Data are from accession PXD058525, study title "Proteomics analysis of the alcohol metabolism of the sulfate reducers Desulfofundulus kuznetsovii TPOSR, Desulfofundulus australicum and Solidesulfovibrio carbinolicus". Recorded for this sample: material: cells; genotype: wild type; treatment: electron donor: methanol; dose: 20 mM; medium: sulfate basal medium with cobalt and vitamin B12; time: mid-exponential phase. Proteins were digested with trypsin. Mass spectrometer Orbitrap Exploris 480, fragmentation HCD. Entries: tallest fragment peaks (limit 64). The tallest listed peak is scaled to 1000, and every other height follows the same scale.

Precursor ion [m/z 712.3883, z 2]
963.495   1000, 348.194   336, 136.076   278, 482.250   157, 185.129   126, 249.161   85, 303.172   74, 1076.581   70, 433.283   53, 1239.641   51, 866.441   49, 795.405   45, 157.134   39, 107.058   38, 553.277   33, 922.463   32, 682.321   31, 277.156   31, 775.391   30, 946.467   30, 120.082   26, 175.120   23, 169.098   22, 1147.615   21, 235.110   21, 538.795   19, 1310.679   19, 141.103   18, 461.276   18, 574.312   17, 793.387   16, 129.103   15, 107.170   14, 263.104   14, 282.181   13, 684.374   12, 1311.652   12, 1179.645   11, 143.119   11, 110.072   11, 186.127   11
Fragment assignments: immonium Y (136.076) | PA-CO internal (141.103) | a2 (157.134) | PA internal (169.098) | y1 (175.120) | b2 (185.129) | AY internal (235.110) | YI-CO internal (249.161) | YI internal (277.156) | IPA internal (282.181) | b3 (348.194) | a4 (433.283) | b4 (461.276) | y8++ (482.250) | y9++ (538.795) | y4 (553.277) | y5 (682.321) | y6 (795.405) | y7 (866.441) | y8-NH3 (946.467) | y8 (963.495) | y9 (1076.581) | y10 (1239.641) | y11 (1310.679)
Proposed peptide: IAYIPALENYTR
Match confidence: confident, 99%
Modified residues: none; Molecular formula: C66H102N16O19; Error: +8.0 ppm; Bonds covered: 9 of 11; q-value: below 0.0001; Source protein: Alpha-glucan phosphorylase (C3Y92_19675, A0A4P6HPV6); Protein positions: 708-719; Neutral mass: 1422.762 Da; Order not shown by the fragments: N9-T11